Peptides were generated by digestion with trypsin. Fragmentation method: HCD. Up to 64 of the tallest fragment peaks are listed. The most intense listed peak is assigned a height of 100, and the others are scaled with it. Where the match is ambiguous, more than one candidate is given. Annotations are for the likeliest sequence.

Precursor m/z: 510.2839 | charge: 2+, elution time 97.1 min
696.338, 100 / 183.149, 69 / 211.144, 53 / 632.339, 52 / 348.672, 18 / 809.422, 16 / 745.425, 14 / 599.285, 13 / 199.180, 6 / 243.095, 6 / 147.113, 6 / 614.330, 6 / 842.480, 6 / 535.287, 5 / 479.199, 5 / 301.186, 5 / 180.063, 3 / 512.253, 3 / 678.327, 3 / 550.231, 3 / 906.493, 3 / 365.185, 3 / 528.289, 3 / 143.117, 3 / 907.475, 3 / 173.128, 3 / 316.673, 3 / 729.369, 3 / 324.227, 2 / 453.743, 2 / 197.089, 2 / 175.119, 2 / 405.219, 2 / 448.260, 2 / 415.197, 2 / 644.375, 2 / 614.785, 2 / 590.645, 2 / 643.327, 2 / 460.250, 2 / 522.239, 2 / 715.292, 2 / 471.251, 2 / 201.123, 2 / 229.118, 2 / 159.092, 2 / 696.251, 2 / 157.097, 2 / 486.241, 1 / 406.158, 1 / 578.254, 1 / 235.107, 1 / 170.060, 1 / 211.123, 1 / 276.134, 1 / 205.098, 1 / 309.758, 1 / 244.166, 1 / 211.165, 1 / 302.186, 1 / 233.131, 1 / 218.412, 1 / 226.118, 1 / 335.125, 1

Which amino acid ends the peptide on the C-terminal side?
It is lysine (K).

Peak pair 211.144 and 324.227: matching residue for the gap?
A residue mass of 113.084, that of leucine or isoleucine (L/I), matches the observed gap of 113.083.

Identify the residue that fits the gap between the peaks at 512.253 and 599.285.
Measured gap 87.032 versus residue mass 87.032: a match to serine (S).

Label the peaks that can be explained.
* 147.113 = y1 +K
* 365.185 = y3 +M(+15.99)A
* 512.253 = y4 +F
* 599.285 = y5 +S
* 696.338 = y6 +P
* 348.672 = y6^2+
* 809.422 = y7 +L
* 405.219 = y7^2+
* 453.743 = y8^2+ +P
* 211.144 = b2 +LP
* 324.227 = b3 +L
* 201.123 = y2-NH3
* 301.186 = y3-CH4SO
* 535.287 = y5-CH4SO
* 632.339 = y6-CH4SO
* 678.327 = y6-H2O
* 316.673 = y6-CH4SO^2+
* 745.425 = y7-CH4SO
* 842.480 = y8-CH4SO
* 183.149 = a2
* 235.107 = internal-SF
* 479.199 = internal-PSFM(+15.99)
* 550.231 = internal-PSFM(+15.99)A

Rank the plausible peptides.
1. LPLPSFM(+15.99)AK (confidence 99%)

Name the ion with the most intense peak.
You are looking at y6 at m/z 696.338, which corresponds to the last 6 residues (PSFMAK), charge 1+.

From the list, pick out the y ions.
y1, y3, y4, y5, y6, y7 and y8.

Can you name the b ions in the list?
b2 and b3.